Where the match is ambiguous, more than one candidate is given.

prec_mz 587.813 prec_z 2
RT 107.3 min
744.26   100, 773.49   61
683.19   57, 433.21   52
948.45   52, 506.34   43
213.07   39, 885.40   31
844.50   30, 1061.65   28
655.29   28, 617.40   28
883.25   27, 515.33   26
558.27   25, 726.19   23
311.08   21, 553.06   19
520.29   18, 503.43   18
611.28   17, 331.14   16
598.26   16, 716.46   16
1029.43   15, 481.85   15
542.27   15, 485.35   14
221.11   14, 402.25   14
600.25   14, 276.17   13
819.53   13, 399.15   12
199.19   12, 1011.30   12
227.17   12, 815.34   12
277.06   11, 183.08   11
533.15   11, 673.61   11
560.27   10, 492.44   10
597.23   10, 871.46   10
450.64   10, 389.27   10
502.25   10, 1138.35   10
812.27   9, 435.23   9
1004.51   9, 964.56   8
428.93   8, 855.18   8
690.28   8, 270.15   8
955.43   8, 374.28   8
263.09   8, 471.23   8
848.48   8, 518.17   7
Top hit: LGC[+57.0215]AGVDLLEK [99%]
Modified residues: carbamidomethylation on C3
Share of listed intensity explained: 26%
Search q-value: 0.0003
Protein match: Cell division protein kinase 2 (CGC20_15990, A0A3S7WWL1)
Residues: 266-276
Taxon: Leishmania donovani
Precursor neutral mass: 1173.611 Da
Residues whose order the peaks leave open: E10-K11
Peak identities:
744.26   100 = ?, 773.49   61 = y7
683.19   57 = ?, 433.21   52 = ?
948.45   52 = ?, 506.34   43 = ?
213.07   39 = ?, 885.40   31 = ?
844.50   30 = y8, 1061.65   28 = y10
655.29   28 = b7-H2O, 617.40   28 = y5
883.25   27 = ?, 515.33   26 = ?
558.27   25 = b6, 726.19   23 = ?
311.08   21 = ?, 553.06   19 = ?
520.29   18 = ?, 503.43   18 = ?
611.28   17 = ?, 331.14   16 = b3
598.26   16 = ?, 716.46   16 = y6
1029.43   15 = ?, 481.85   15 = ?
542.27   15 = ?, 485.35   14 = y4-NH3
221.11   14 = ?, 402.25   14 = b4
600.25   14 = ?, 276.17   13 = y2
819.53   13 = ?, 399.15   12 = ?
199.19   12 = ?, 1011.30   12 = ?
227.17   12 = ?, 815.34   12 = ?
277.06   11 = ?, 183.08   11 = ?
533.15   11 = ?, 673.61   11 = ?
560.27   10 = ?, 492.44   10 = ?
597.23   10 = ?, 871.46   10 = a9
450.64   10 = ?, 389.27   10 = y3
502.25   10 = y4, 1138.35   10 = ?
812.27   9 = ?, 435.23   9 = ?
1004.51   9 = y9, 964.56   8 = ?
428.93   8 = ?, 855.18   8 = ?
690.28   8 = ?, 270.15   8 = ?
955.43   8 = ?, 374.28   8 = a4
263.09   8 = ?, 471.23   8 = ?
848.48   8 = ?, 518.17   7 = ?

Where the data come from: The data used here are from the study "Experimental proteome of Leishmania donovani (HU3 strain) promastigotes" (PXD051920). Source organism: Leishmania donovani. Recorded for this sample: strain: HU3; material: promastigote cells; time: mid-logarithmic growth phase; medium: RPMI with 10% fetal bovine serum and hemin. The sample was digested using trypsin. Recorded on LTQ Orbitrap Velos. The fragment scans are low resolution (about ±0.5 m/z).